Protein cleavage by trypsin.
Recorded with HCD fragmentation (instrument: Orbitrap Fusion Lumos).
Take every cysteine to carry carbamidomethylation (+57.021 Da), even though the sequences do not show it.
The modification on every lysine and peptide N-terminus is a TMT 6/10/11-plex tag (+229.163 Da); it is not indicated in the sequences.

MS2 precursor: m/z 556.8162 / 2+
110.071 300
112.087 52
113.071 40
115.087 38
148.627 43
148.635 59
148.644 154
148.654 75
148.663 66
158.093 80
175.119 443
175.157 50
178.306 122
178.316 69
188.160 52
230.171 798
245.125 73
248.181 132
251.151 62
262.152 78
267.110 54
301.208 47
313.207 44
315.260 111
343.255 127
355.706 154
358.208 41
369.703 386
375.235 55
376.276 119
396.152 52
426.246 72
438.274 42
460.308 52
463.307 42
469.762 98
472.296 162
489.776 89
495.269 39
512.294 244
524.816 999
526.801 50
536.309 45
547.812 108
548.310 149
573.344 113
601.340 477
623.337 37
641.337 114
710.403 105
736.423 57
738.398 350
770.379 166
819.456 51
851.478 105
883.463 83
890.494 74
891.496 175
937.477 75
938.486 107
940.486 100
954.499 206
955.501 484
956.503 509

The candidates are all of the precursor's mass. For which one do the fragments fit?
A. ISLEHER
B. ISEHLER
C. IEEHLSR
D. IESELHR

Candidate C: IEEHLSR.

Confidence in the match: 99%
Peak assignments: 110.071 imm(H), 112.087 imm(R-NH3), 158.093 y1-NH3, 175.119 y1, 230.171 cleaved tag, 245.125 y2-NH3, 251.151 internal-HL, 262.152 y2, 267.110 internal-EH, 315.260 a1, 343.255 b1, 358.208 y3-NH3, 369.703 b4++, 375.235 y3, 396.152 internal-EEH, 426.246 b5++, 469.762 b6++, 472.296 b2, 495.269 y4-NH3, 512.294 y4, 547.812 precursor-H2O++, 573.344 a3, 601.340 b3, 641.337 y5, 710.403 a4, 738.398 b4, 770.379 y6, 851.478 b5